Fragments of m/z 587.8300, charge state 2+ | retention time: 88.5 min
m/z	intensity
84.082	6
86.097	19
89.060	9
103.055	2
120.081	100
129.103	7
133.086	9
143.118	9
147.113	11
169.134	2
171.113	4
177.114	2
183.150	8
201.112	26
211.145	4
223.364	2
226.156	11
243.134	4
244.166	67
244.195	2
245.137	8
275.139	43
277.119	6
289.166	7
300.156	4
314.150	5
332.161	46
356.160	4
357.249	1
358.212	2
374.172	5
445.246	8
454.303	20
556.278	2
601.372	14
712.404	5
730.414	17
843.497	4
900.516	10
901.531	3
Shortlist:
- (fo)-VFGIEFPLPK: probable
Modifications: formylation on the N-terminus; Elemental formula: C59H87N11O14; Theoretical neutral mass: 1173.6434 Da; Intensity explained: 86%; Protein match: Aminopeptidase (SMACR_00380, A0A8S8ZP02); Residues: 356-365; Protein's organism: Sordaria macrospora; Precursor neutral mass: 1173.645 Da; Residues whose order the peaks leave open: V1-F2
Explained peaks:
imm(F) 120.08
y2+ 244.17
b3+ 332.16
b2+ 275.14
y4+ 454.30
imm(L/I) 86.10
y6+ 730.41
y5+ 601.37
y1+ 147.11
y2-H2O+ 226.16
y8+ 900.52
int GI-CO 143.12
b4+ 445.25
int PL-CO 183.15
y1-H2O+ 129.10
int EF 277.12
imm(K-NH3) 84.08
b3-H2O+ 314.15
y6-H2O+ 712.40
int EFP 374.17
int GIE 300.16
y7+ 843.50
int GI 171.11
int IE 243.13
int PL 211.15
int EFP-H2O 356.16
b5-H2O+ 556.28
int FPL 358.21
y3+ 357.25

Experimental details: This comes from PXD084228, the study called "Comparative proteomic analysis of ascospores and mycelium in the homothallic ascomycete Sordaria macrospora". The sample material stems from Sordaria macrospora. The study compares the proteomes of wild-type Sordaria macrospora sexual spores (ascospores) and vegetative mycelium to understand spore stress resistance. Three biological replicates per stage were analysed by label-free quantitative LC-MS after gel fractionation of each sample. Cleaved with trypsin. Instrument = Q Exactive HF; fragmentation = HCD.